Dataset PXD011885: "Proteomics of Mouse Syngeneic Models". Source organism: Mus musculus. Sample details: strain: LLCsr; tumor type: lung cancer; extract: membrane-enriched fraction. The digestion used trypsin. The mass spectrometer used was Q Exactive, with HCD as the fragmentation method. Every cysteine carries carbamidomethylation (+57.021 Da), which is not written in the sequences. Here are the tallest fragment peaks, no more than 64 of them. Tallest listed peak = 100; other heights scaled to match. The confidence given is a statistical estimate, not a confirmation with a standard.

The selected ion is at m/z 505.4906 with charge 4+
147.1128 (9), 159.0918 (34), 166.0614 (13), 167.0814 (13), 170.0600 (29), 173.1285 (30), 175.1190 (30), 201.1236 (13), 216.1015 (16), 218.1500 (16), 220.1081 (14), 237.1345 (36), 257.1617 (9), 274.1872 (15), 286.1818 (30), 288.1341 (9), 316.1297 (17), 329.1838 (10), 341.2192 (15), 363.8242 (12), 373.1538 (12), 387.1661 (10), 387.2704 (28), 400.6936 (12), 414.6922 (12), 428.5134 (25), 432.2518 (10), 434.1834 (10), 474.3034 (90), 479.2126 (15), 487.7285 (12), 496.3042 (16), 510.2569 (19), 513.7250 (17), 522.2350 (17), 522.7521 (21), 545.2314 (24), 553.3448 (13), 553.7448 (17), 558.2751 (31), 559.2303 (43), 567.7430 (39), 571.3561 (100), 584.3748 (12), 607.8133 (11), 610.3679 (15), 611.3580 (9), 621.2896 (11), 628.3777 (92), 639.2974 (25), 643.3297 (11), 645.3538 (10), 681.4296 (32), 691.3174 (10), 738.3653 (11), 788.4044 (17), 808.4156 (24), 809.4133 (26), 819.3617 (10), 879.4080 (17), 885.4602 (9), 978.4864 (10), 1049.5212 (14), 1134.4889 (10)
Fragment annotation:
- 175.1190: y1
- 274.1872: y2
- 387.2704: y3
- 474.3034: y4
- 571.3561: y5
- 286.1818: y5^2
- 628.3777: y6
- 788.4044: y7
- 885.4602: y8
- 316.1297: b2
- 387.1661: b3
- 487.7285: b8^2
- 1134.4889: b9
- 567.7430: b9^2
- 257.1617: y2-NH3
- 553.3448: y5-H2O
- 610.3679: y6-H2O
- 288.1341: a2
- 173.1285: int(SL-CO)
- 201.1236: int(SL)
- 159.0918: W immonium
Potential peptides: {"WEALHAHECPCGPSLVR": "99%"}
Modified residues: only the fixed ones
Formula: C87H131N27O25S2
Calculated mass: 2017.9251 Da
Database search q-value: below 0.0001
Protein: Holocytochrome c-type synthase (Hccs, P53702)
Residues the ladder does not order: W1-E2, L4-E8